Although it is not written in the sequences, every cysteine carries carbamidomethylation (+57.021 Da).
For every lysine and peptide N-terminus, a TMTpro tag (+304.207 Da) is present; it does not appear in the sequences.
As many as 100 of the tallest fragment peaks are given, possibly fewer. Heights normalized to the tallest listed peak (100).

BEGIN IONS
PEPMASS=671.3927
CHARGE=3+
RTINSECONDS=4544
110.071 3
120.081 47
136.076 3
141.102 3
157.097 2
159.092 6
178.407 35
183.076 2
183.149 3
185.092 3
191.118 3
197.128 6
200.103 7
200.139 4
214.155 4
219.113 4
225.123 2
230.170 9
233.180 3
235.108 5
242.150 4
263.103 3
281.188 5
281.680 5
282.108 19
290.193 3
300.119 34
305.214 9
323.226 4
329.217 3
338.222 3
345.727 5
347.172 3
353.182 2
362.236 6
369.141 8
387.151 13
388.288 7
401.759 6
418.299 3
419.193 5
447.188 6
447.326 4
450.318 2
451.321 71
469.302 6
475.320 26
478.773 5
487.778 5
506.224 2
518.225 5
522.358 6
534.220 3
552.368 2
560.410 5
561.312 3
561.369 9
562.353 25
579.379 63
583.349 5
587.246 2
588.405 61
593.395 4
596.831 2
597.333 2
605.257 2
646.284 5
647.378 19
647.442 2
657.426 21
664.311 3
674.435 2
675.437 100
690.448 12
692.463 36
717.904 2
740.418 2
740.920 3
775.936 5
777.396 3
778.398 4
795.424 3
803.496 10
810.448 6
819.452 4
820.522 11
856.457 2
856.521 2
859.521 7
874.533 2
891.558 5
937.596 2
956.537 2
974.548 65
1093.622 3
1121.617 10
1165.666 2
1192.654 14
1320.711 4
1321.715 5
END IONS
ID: GLISPSDFAQLQK [almost certain, 99%]
Modifications: only the fixed ones | Chemical formula: C79[13C]14H152N18[15N]4O26 | Theoretical neutral mass: 2011.1599 Da | Precursor mass error: -1.8 ppm | Protein: Diacylglycerol kinase alpha (DGKA, P23743) | Protein's organism: Homo sapiens | Order not fixed by the main ion series: P5-S6
Peak labels:
451.321	y1
579.379	y2
290.193	y2²⁺
692.463	y3
820.522	y4
891.558	y5
362.236	b1
475.320	b2
588.405	b3
675.437	b4
859.521	b6
974.548	b7
1121.617	b8
1192.654	b9
1320.711	b10
561.369	y2-H2O
562.353	y2-NH3
281.680	y2-NH3²⁺
338.222	y3-NH3²⁺
803.496	y4-NH3
874.533	y5-NH3
657.426	b4-H2O
956.537	b7-H2O
447.326	a2
560.410	a3
647.442	a4
1093.622	a8
157.097	SP-CO internal
185.092	SP internal
191.118	FA-CO internal
200.103	AQ internal
214.155	QL-CO internal
219.113	FA internal
235.108	DF-CO internal
242.150	QL internal
263.103	DF internal
282.108	PSD-H2O internal
300.119	PSD internal
347.172	FAQ internal
387.151	SPSD internal
447.188	PSDF internal
518.225	PSDFA internal
646.284	PSDFAQ internal
120.081	imm(F)
305.214	cleaved tag
1321.715	b10+i

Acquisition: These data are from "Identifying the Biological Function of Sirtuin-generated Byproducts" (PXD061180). In terms of species, the sample is from Homo sapiens. HCT116 NP-40 lysates treated 30 min with 1 mM metabolite or water, heated 48-58 °C, soluble fraction pooled, SP3 trypsin/LysC digestion, TMTpro labelling, basic RP fractionation (12 fractions), nanoLC-MS/MS on Orbitrap Fusion Lumos, HCD MS2. Sample details: strain: HCT116; material: cell lysate; extract: soluble fraction after 48-58 °C heat gradient; multiplexed treatments: water control, O-acetyl-ADP-ribose, ADP-ribose, nicotinamide, NAD, AMP (1 mM each). The peptides come from proteins digested with trypsin. The spectra come from Orbitrap Fusion Lumos, and fragmentation was by HCD.